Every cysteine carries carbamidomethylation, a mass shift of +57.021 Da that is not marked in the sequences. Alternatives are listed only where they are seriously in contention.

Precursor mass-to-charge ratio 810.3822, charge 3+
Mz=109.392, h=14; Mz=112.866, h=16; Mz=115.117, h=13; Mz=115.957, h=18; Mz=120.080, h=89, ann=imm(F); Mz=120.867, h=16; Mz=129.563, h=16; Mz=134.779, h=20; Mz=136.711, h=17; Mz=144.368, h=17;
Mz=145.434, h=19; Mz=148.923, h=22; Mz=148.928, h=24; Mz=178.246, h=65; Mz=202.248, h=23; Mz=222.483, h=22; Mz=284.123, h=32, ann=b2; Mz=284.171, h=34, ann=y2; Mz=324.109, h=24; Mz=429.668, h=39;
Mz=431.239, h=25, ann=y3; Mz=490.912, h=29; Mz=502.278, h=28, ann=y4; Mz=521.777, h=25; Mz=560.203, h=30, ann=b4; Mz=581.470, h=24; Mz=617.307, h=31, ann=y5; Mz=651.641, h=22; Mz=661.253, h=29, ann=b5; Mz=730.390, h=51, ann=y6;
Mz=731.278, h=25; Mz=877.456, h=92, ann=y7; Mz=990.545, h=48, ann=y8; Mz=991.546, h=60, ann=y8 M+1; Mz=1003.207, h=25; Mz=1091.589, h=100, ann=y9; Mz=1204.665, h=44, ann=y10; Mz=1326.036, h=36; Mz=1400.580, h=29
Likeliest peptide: (+26)-EQEM(ox)TSQSDFITLFIDAFHK
Probability correct: 0.90
PTMs: an acetaldehyde adduct on the N-terminus and oxidation on M4
Precursor error: -0.4 ppm
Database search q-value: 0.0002
Observed mass: 2428.125 Da
Order taken from the database: E1-Q2, E3-M4, S6-F10, H19-K20

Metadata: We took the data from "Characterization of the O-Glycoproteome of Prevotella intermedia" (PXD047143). organism=Prevotella intermedia ATCC 25611 = DSM 20706. Conditions of this sample: strain: ATCC 25611. Protease for the digest: trypsin. Measured on Orbitrap Fusion Lumos.